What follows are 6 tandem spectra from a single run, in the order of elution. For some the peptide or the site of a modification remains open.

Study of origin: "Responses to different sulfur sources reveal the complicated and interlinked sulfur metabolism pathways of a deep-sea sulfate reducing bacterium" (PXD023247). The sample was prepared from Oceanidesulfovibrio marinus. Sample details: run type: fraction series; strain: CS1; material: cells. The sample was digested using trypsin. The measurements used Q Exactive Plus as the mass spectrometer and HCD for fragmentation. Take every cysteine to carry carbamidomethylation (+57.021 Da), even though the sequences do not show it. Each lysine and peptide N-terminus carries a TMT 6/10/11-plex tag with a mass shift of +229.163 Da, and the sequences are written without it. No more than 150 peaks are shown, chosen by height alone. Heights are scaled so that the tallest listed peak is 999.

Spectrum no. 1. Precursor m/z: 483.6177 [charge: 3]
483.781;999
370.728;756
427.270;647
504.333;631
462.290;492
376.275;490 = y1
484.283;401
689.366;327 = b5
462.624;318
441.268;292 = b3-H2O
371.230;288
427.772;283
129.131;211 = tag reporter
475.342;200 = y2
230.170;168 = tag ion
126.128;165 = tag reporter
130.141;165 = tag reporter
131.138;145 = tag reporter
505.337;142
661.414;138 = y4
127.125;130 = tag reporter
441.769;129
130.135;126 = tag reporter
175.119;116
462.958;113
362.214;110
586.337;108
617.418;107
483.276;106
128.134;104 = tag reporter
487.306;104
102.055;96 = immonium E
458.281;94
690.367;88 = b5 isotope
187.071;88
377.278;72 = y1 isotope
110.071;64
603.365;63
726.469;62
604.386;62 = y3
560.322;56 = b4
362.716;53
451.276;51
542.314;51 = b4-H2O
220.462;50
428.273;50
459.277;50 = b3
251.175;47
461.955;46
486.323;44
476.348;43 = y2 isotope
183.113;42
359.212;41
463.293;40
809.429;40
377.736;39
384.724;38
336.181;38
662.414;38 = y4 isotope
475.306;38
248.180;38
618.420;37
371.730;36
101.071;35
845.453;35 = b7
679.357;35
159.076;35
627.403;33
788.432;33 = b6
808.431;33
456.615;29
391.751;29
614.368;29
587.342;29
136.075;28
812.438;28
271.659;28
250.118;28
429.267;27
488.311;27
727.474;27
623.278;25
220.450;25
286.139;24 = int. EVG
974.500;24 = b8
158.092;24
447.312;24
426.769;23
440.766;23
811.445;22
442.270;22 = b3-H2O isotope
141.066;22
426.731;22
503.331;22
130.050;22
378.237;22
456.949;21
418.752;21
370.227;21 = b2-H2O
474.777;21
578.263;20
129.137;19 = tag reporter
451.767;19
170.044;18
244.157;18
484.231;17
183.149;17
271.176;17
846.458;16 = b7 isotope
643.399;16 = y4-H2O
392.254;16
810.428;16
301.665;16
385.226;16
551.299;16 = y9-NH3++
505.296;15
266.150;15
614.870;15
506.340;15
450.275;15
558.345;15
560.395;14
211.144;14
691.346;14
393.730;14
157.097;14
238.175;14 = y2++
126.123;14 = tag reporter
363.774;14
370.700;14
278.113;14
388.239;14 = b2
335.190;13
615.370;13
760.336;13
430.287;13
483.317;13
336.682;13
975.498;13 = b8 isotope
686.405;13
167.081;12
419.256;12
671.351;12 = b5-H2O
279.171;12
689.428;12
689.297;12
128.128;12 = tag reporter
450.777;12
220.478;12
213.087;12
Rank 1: TGATEVGEVK
Probability correct: 99%
Other contenders: none close
Explained intensity: 30%
Cleavages seen: 8 of 9
From protein: Leucine-binding protein domain-containing protein (DQK91_05260, A0A6P1ZKE0)
Residues: 217-226
Protein's organism: Oceanidesulfovibrio marinus

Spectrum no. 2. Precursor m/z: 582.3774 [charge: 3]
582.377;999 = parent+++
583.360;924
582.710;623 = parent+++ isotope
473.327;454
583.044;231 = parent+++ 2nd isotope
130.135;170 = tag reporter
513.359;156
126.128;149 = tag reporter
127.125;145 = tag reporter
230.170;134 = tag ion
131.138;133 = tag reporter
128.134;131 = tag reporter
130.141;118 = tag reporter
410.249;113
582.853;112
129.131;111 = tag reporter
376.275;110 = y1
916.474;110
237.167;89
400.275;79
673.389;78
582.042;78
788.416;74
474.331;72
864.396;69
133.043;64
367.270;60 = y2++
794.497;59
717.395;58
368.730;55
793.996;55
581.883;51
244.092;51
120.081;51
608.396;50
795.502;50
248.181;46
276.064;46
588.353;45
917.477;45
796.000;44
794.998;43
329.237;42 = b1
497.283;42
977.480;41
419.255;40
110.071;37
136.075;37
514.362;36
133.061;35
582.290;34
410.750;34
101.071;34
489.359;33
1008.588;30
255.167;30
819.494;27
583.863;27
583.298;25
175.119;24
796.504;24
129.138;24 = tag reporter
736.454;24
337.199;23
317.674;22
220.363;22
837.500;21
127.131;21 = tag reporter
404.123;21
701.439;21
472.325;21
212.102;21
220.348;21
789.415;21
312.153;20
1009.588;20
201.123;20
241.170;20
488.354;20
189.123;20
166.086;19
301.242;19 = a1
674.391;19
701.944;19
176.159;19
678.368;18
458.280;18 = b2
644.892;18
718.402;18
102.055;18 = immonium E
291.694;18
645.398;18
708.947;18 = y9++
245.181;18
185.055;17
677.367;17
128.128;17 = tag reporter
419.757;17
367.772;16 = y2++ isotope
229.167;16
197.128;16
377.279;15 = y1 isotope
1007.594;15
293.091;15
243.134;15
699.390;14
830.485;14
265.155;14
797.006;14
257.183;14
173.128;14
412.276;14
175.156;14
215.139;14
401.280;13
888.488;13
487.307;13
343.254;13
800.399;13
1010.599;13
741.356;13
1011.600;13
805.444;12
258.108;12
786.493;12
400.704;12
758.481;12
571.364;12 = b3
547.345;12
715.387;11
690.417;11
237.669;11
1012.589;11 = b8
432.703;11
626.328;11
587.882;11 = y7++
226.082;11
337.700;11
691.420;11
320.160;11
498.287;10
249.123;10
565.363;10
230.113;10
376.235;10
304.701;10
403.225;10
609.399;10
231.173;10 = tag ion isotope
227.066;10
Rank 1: VEIVAVGDKK
Probability correct: 90%
Other contenders: none close
Explained intensity: 40%
Cleavages seen: 5 of 9
From protein: Glutamyl-tRNA reductase (hemA, A0A6P1ZJA1)
Residues: 67-76
Protein's organism: Oceanidesulfovibrio marinus

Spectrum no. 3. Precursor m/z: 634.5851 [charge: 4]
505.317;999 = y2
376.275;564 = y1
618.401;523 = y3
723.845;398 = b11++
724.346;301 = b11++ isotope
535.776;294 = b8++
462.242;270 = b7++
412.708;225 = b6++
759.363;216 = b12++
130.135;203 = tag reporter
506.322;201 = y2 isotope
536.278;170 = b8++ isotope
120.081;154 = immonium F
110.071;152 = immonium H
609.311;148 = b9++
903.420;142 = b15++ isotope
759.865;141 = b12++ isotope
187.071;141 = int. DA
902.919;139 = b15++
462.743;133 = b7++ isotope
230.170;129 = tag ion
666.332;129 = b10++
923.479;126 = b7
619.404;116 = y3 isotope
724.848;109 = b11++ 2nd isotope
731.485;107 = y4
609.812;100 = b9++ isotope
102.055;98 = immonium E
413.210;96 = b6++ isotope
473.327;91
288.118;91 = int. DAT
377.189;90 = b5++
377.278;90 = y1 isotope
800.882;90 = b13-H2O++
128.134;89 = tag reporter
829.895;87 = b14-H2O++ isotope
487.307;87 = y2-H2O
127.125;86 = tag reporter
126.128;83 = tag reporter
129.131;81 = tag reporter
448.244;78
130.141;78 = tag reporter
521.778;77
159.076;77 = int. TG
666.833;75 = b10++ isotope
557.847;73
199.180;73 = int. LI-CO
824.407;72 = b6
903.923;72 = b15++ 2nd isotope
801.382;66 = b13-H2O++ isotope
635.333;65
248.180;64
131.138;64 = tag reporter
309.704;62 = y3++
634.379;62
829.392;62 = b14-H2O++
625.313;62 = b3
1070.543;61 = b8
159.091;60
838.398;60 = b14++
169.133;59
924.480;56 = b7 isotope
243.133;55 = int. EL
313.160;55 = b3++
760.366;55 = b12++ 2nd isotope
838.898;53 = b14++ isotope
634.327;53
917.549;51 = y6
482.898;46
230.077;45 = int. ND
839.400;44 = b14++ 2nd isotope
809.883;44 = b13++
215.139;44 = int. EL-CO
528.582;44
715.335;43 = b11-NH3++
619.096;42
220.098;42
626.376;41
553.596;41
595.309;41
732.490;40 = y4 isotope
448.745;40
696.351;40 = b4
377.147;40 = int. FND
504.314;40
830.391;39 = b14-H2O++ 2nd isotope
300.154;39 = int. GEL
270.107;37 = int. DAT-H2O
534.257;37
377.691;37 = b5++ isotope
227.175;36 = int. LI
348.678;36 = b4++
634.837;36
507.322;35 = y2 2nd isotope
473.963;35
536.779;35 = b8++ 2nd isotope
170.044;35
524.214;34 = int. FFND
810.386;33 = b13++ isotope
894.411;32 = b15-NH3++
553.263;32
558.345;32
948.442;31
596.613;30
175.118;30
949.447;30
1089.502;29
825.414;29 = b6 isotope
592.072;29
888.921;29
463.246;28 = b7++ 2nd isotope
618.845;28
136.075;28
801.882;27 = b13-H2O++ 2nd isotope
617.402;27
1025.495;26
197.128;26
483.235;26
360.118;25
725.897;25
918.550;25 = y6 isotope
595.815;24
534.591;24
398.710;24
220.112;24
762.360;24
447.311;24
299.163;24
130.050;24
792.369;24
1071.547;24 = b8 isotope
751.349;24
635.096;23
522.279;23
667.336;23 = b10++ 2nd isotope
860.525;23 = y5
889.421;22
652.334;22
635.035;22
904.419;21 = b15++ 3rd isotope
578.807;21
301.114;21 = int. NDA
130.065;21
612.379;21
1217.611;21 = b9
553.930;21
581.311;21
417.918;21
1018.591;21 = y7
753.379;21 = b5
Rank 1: EEHAGAVFFNDATGELIEK
Probability correct: 99%
Other contenders: none close
Explained intensity: 82%
Cleavages seen: 16 of 18
From protein: DUF3089 domain-containing protein (E8L03_10745, A0ABX6NFK3)
Residues: 225-243
Protein's organism: Oceanidesulfovibrio marinus

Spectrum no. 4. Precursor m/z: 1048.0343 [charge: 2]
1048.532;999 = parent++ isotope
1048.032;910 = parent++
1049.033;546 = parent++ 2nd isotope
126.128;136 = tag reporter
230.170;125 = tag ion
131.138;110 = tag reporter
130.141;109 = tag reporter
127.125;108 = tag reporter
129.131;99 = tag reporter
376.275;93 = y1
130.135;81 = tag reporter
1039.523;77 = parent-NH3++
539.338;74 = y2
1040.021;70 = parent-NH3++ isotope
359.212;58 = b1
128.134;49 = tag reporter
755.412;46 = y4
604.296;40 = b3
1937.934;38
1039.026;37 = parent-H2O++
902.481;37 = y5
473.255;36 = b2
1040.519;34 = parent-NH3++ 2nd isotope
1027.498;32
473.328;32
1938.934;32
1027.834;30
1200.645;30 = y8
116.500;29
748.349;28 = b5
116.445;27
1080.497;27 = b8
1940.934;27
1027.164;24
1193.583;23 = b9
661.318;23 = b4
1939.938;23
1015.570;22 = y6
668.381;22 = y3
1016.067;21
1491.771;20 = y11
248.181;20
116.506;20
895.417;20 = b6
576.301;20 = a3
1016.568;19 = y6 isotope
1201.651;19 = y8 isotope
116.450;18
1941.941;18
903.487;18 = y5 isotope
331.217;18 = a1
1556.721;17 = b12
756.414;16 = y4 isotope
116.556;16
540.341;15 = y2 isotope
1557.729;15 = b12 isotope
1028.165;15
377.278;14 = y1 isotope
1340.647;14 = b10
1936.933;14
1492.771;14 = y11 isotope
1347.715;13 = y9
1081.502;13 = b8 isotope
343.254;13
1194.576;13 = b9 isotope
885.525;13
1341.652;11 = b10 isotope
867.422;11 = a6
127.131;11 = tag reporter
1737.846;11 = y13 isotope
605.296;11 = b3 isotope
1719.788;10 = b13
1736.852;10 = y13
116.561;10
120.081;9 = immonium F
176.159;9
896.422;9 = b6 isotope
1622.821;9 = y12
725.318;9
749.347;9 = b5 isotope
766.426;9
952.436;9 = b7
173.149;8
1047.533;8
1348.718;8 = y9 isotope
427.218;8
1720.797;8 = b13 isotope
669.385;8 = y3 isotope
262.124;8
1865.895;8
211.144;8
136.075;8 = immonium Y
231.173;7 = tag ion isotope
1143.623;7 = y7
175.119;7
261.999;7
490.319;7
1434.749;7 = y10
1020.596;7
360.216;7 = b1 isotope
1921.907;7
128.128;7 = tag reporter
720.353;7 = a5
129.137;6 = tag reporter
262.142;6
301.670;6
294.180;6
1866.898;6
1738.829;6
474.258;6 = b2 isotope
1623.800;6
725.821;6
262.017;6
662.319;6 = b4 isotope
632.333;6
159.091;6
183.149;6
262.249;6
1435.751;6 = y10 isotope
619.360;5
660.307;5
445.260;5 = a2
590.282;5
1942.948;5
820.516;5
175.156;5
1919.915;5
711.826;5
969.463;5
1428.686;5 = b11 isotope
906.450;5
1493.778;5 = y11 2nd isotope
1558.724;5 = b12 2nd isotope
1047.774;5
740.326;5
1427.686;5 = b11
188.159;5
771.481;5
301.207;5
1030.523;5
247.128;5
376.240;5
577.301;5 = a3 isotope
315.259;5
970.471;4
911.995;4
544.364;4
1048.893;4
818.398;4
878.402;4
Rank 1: ENMGSFGQLFSEYK
Probability correct: 99%
Other contenders: none close
Explained intensity: 86%
Cleavages seen: 13 of 13
From protein: Histidine kinase-, DNA gyrase B-, and HSP90-like ATPase (E8L03_11390, A0ABX6NH80)
Residues: 83-96
Protein's organism: Oceanidesulfovibrio marinus

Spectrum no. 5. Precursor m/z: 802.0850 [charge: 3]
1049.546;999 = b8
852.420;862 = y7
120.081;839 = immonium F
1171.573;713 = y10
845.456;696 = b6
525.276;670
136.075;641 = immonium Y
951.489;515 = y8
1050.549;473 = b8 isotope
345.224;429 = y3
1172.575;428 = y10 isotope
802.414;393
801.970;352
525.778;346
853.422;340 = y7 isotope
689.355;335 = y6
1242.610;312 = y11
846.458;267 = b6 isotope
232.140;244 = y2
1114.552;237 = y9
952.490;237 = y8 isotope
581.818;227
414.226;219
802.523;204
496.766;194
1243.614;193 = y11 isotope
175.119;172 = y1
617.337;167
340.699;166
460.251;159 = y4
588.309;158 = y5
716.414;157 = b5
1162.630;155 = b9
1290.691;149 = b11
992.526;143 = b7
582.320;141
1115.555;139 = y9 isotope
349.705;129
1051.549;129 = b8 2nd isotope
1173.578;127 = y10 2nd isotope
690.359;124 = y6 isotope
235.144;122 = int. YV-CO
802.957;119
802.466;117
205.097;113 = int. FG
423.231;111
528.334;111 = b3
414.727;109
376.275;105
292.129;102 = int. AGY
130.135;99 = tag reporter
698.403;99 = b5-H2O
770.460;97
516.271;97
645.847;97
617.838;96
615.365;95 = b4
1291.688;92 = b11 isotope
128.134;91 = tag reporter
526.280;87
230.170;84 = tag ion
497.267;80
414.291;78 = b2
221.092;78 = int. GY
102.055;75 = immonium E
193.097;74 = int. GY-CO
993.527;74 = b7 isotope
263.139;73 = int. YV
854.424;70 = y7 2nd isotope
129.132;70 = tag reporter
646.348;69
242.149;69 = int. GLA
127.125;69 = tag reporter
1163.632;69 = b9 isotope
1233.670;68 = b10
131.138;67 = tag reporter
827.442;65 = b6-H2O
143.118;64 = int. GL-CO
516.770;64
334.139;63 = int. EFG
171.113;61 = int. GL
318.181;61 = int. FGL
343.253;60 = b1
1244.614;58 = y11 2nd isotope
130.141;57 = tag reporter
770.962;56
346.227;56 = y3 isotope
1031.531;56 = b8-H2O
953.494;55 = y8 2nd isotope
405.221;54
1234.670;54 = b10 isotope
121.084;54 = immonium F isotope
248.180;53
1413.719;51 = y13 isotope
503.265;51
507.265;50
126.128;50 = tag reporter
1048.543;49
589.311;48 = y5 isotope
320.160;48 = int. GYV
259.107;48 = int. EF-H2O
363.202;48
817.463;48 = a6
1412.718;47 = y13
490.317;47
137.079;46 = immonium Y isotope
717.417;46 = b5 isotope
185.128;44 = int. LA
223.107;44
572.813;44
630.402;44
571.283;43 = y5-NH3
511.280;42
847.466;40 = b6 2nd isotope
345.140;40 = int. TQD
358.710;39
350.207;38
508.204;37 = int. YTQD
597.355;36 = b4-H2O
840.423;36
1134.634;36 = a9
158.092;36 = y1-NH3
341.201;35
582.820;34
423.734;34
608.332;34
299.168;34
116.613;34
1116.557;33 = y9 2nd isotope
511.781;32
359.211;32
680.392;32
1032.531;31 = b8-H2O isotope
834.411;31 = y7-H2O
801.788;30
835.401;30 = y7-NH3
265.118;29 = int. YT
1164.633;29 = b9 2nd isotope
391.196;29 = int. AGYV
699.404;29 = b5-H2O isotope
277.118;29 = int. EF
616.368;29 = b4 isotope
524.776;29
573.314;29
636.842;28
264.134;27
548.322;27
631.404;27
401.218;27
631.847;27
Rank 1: LANSTEFGLAGYVYTQDLGR
Probability correct: 99%
Other contenders: none close
Explained intensity: 71%
Cleavages seen: 19 of 19

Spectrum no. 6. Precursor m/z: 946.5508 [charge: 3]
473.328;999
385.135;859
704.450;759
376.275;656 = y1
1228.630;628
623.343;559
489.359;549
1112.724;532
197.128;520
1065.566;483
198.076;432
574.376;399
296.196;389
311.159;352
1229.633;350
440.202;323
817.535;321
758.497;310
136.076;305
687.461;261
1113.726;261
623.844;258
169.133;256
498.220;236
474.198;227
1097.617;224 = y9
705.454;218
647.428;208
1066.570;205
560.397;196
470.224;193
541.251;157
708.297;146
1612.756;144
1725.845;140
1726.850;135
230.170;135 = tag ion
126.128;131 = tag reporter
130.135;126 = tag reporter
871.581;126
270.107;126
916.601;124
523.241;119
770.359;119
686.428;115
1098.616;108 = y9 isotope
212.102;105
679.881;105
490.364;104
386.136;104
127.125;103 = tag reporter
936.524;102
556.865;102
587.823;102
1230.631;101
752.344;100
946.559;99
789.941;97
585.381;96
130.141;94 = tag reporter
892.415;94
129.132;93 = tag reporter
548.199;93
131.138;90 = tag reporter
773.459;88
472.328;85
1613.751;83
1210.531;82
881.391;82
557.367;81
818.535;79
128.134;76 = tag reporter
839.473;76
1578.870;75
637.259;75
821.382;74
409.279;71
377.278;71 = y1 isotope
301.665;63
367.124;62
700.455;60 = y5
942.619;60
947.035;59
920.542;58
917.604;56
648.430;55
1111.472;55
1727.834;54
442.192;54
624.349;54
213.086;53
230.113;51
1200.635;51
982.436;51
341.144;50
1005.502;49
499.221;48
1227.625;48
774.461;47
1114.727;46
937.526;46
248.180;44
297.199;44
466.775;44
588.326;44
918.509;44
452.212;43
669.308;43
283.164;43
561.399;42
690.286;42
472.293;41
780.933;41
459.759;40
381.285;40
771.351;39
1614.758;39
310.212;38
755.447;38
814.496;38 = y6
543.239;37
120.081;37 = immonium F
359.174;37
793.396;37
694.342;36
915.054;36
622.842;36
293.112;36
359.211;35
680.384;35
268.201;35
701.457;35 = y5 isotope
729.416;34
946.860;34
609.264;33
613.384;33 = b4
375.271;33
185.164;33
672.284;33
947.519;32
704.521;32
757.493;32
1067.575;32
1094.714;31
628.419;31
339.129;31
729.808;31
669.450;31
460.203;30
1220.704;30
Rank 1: ANVVTFAQNALVLAVPADNPAGVK
Probability correct: 60%
Other contenders: none close